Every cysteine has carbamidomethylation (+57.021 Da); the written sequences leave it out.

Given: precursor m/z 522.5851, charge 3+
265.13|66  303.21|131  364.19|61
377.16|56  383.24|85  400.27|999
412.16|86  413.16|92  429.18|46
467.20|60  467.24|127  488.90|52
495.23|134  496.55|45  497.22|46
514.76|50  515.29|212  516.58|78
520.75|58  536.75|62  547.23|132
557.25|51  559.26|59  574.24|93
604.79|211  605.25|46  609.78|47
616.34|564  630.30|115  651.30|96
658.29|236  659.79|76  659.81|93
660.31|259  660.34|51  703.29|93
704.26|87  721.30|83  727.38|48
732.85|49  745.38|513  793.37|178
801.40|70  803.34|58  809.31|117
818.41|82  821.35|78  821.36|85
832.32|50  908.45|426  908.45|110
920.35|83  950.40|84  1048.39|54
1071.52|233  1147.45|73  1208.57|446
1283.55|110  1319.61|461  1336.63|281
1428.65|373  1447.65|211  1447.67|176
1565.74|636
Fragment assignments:
mz,ion
303.21,y2
364.19,y6-H2O 2+
383.24,y3-NH3
400.27,y3
467.24,a4
488.90,y11 3+
495.23,b4
515.29,y4
516.58,precursor-H2O 3+
557.25,QQHY internal
604.79,y9 2+
616.34,y5
630.30,a5
658.29,b5
659.81,y10-H2O 2+
660.31,y10-NH3 2+
727.38,y6-H2O
732.85,y11 2+
745.38,y6
793.37,a6
803.34,b6-H2O
821.36,b6
908.45,y7
950.40,b7
1071.52,y8
1208.57,y9
1319.61,y10-NH3
1336.63,y10
1447.65,y11-NH3
1565.74,precursor
Match: TQQHYYETDPKR
Assignment confidence: 99%
Precursor error: +4.1 ppm
Matched intensity: 71%
Bonds covered: 10 of 11
Stretches of unproven order: K11-R12

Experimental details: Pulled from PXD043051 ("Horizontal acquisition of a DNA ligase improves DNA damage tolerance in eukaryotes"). Sample source (organism): Adineta vaga. Sample conditions: material: whole animal soluble protein extract. Proteins were digested with trypsin. The spectra were recorded on timsTOF Pro.